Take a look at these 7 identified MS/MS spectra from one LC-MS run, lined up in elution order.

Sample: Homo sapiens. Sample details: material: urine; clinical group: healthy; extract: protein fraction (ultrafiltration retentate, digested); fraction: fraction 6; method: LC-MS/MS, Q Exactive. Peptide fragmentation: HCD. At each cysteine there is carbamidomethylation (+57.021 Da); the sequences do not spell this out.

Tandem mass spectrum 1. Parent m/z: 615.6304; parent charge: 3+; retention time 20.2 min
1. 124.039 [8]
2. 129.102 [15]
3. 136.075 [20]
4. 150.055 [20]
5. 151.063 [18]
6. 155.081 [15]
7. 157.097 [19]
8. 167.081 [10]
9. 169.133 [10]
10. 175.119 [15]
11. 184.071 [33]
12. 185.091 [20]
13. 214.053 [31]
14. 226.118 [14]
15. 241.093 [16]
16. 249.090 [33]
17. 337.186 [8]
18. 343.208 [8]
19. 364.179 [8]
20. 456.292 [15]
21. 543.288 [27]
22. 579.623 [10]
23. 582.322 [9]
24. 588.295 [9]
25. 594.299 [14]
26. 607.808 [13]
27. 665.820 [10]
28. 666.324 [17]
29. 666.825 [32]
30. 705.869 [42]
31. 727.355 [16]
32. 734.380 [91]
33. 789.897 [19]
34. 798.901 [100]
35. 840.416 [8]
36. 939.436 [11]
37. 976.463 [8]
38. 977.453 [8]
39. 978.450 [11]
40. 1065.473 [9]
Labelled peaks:
ion	m/z
y1 +R	175.119
y3 +PA	343.208
y4 +L	456.292
y10²⁺	543.288
y11²⁺ +E	607.808
y13²⁺ +PV	705.869
y14²⁺ +G	734.380
y15²⁺ +E	798.901
b2 +TM[Oxidation]	249.090
y15-H2O²⁺	789.897
b2-CH4SO	185.091
prec-CH4SO³⁺	594.299
internal GP	155.081
Best match: TM[Oxidation]EGPVEGRDTAELPAR
P(correct): 99%
Calculated monoisotopic mass: 1843.8734 Da | Precursor error: -2.2 ppm | Protein's organism: Homo sapiens

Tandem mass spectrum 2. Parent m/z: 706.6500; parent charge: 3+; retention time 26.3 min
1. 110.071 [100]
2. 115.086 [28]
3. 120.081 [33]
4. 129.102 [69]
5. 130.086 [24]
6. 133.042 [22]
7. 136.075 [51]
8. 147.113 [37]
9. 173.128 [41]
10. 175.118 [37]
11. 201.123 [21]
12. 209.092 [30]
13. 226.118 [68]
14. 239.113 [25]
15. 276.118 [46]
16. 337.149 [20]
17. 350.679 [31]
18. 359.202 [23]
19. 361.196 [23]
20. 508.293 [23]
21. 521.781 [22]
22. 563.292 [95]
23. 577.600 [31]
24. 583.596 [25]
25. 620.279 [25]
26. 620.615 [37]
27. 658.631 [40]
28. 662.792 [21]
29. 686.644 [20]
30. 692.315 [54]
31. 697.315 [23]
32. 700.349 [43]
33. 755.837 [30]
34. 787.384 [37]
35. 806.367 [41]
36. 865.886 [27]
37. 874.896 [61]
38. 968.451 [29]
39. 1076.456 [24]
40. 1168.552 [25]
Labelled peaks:
ion	m/z
y1 +R	175.118
y3 +SP	359.202
y5 +GF	563.292
y6 +H	700.349
y6²⁺	350.679
y7 +S	787.384
y9 +CE	1076.456
y11²⁺ +FT	662.792
y13²⁺ +VS	755.837
y14²⁺ +T	806.367
y15²⁺ +H	874.896
y15³⁺	583.596
y17³⁺ +PQ	658.631
y15-H2O²⁺	865.886
internal TV-CO	173.128
internal TV	201.123
internal PQ	226.118
internal HT	239.113
imm(H)	110.071
imm(F)	120.081
imm(C(cam))	133.042
Best match: [Carbamyl]-TPQHTVSFTCESHGFSPR
P(correct): 90%
Calculated monoisotopic mass: 2116.9385 Da | Precursor error: -4.9 ppm

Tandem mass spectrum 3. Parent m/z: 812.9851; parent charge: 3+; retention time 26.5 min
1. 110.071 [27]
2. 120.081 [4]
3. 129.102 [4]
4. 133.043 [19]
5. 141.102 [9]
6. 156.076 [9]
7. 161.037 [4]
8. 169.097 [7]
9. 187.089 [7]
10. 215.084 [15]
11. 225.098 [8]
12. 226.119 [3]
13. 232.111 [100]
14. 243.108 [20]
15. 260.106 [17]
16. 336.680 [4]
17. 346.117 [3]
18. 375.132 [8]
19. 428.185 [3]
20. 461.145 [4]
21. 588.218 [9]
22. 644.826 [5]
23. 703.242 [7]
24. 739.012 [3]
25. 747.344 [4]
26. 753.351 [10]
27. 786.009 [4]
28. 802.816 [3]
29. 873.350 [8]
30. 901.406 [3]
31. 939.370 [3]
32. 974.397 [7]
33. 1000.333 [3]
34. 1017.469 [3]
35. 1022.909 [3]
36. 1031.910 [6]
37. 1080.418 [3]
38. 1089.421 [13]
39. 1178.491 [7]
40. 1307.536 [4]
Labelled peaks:
ion	m/z
y2 +HS	243.108
y4 +GQ	428.185
y5 +C	588.218
y6 +D	703.242
y8 +GL	873.350
y9 +T	974.397
y11 +GF	1178.491
y12 +E	1307.536
y14²⁺ +CH	802.816
y16²⁺ +CI	939.370
y18²⁺ +GQ	1031.910
y19²⁺ +D	1089.421
b2 +CV	260.106
b3 +D	375.132
y2-H2O	225.098
y18-H2O²⁺	1022.909
y19-H2O²⁺	1080.418
a1	133.043
a2	232.111
internal GQC	346.117
internal DGQC	461.145
imm(H)	110.071
imm(F)	120.081
Best match: CVDGQCICHEGFTGLDCGQHS
P(correct): 99%
Calculated monoisotopic mass: 2435.9351 Da | Precursor error: -0.7 ppm | Protein's organism: Homo sapiens

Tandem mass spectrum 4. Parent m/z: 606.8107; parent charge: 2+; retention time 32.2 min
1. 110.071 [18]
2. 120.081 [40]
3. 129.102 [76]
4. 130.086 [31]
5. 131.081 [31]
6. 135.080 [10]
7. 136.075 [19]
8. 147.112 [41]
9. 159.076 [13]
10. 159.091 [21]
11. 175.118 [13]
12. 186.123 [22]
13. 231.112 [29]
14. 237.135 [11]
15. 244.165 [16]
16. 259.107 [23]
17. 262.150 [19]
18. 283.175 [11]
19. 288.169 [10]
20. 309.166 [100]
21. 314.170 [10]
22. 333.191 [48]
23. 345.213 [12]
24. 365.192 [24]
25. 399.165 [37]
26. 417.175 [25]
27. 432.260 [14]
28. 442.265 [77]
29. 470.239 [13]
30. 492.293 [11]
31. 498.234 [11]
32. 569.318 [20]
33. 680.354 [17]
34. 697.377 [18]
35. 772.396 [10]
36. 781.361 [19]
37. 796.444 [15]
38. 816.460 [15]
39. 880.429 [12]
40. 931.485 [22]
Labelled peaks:
ion	m/z
y1 +K	147.112
y2 +W	333.191
y3 +V	432.260
y4 +H	569.318
y5 +Q	697.377
y6 +V	796.444
b2 +[Gln->pyro-Glu]-QF	259.107
b4 +GT	417.175
b7 +VQH	781.361
b8 +V	880.429
y1-H2O	129.102
y1-NH3	130.086
y5-NH3	680.354
b4-H2O	399.165
b5-H2O	498.234
a2	231.112
internal GT-CO	131.081
internal GT	159.076
internal HV	237.135
internal VQH	365.192
imm(H)	110.071
imm(F)	120.081
imm(W)	159.091
Best match: [Gln->pyro-Glu]-QFGTVQHVWK
P(correct): 99%
Calculated monoisotopic mass: 1211.6087 Da | Precursor error: -1.6 ppm | Protein's organism: Homo sapiens

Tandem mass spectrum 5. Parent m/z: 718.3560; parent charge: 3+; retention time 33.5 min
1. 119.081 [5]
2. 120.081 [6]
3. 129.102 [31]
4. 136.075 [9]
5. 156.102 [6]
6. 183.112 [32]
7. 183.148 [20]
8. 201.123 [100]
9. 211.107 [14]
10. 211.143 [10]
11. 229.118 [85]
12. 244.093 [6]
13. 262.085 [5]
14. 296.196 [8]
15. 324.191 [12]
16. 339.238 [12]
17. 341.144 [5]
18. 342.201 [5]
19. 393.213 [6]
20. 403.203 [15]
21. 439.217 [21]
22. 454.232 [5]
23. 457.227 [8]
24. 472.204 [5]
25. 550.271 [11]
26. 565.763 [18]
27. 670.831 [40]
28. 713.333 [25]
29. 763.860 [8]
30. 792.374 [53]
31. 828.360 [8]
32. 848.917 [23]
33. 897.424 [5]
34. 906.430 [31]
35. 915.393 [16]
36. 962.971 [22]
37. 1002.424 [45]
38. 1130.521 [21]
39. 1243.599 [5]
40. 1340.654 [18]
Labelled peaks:
ion	m/z
y4	403.203
y5 +F	550.271
y6 +Y	713.333
y7 +D	828.360
y8 +S	915.393
y9 +S	1002.424
y10 +K	1130.521
y10²⁺	565.763
y11 +I	1243.599
y12 +P	1340.654
y12²⁺	670.831
y14²⁺ +GE	763.860
y15²⁺ +G	792.374
y16²⁺ +L	848.917
y17²⁺ +D	906.430
y18²⁺ +I	962.971
b2 +EV	229.118
b3 +I	342.201
b4 +D	457.227
y17-H2O²⁺	897.424
b2-H2O	211.107
b3-H2O	324.191
b4-H2O	439.217
a2	201.123
internal PI-CO	183.148
internal PI	211.143
internal GGE	244.093
internal PIK	339.238
internal GGEP	341.144
imm(F)	120.081
imm(Y)	136.075
Best match: EVIDLGGEPIKSSDYFGNGR
P(correct): 99%
Calculated monoisotopic mass: 2152.0437 Da | Precursor error: +1.2 ppm

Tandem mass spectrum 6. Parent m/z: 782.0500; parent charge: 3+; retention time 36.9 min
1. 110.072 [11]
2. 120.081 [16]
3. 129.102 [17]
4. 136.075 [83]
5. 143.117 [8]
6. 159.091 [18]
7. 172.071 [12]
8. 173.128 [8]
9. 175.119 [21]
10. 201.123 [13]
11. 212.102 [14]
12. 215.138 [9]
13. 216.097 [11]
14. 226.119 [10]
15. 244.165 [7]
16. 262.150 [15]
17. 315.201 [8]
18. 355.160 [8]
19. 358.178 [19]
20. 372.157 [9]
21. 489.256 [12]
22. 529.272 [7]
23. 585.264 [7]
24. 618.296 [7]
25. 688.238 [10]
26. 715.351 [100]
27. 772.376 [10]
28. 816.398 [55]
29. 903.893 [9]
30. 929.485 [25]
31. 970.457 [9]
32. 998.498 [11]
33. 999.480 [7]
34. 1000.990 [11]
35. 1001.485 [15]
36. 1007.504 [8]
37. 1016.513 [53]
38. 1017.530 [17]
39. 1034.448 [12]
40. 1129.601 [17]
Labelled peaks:
ion	m/z
y1 +R	175.119
y3 +QW	489.256
y4 +E	618.296
y5 +P	715.351
y5²⁺	358.178
y6 +T	816.398
y7 +L	929.485
y8 +S	1016.513
y9 +L	1129.601
y17²⁺	1007.504
b2 +QS	216.097
y8-H2O	998.498
y8-NH3	999.480
b10-NH3	1034.448
internal LS-CO	173.128
internal LS	201.123
internal LT	215.138
internal PEQ	355.160
imm(Y)	136.075
imm(W)	159.091
Best match: QSNNKYAASSYLSLTPEQWR as its M+1 isotope
P(correct): 85%
Calculated monoisotopic mass: 2342.1291 Da | Protein's organism: Homo sapiens

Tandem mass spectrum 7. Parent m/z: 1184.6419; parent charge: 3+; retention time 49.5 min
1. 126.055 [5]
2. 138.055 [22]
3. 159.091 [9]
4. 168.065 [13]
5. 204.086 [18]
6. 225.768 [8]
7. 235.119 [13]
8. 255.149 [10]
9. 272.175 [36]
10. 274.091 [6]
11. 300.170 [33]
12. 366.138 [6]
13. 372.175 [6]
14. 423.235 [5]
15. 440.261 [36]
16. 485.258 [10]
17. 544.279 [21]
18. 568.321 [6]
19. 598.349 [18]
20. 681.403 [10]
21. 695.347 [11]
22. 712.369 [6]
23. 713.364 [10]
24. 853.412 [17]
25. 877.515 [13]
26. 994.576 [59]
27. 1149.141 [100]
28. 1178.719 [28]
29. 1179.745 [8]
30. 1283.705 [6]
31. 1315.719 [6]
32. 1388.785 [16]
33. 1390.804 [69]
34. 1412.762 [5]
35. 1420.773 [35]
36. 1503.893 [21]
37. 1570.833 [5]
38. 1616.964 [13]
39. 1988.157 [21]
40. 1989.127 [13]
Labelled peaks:
ion	m/z
y4	440.261
y5 +Q	568.321
y6 +L	681.403
y11	1178.719
y13 +PD	1390.804
y14 +L	1503.893
y15 +L	1616.964
y16²⁺ +H	877.515
y18 +PH	1988.157
y18²⁺	994.576
y21²⁺ +PPD	1149.141
y24²⁺ +SM[Oxidation]V	1315.719
y26²⁺ +PL	1420.773
b2 +WL	300.170
b6	712.369
y4-NH3	423.235
y24-CH4SO²⁺	1283.705
y26-CH4SO²⁺	1388.785
b6-NH3	695.347
a2	272.175
internal PH	235.119
internal PHH	372.175
internal PHHL	485.258
internal PLSM[Oxidation]V	544.279
internal PHHLL	598.349
imm(W)	159.091
Best match: WLLNGQPLSM[Oxidation]VPPDPHHLLPDGTLLLLQPPAR
P(correct): 90%
Calculated monoisotopic mass: 3550.9123 Da | Precursor error: -2.4 ppm | Protein's organism: Homo sapiens